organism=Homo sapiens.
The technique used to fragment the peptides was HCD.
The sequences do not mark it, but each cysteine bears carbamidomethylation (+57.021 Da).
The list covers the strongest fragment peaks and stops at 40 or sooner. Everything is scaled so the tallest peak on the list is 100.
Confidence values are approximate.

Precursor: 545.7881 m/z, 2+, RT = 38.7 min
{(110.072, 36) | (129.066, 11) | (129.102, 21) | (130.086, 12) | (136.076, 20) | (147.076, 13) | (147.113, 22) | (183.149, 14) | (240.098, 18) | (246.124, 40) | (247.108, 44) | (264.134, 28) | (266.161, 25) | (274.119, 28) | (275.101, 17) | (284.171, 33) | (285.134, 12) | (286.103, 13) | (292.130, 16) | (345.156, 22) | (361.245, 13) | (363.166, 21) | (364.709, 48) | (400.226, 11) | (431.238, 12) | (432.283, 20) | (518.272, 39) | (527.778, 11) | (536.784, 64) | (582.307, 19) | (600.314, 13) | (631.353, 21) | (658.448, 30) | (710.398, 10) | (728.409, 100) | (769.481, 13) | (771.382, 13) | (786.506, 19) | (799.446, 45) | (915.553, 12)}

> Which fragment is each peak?
y6	728.409
parent-H2O^2+	536.784
y6^2+	364.709
y7	799.446
y4	518.272
immonium H	110.072
y2	284.171
b2-H2O	274.119
a2	264.134
y2-H2O	266.161
b3-H2O	345.156
y1	147.113
y5	631.353
y1-H2O	129.102
b3	363.166
immonium Y	136.076
internal-PLSFH	582.307
b2-NH3	275.101
b2	292.130
y1-NH3	130.086
y3	431.238
internal-FH	285.134
y7^2+	400.226
y6-H2O	710.398

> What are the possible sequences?
QYAPLSFHK (99%)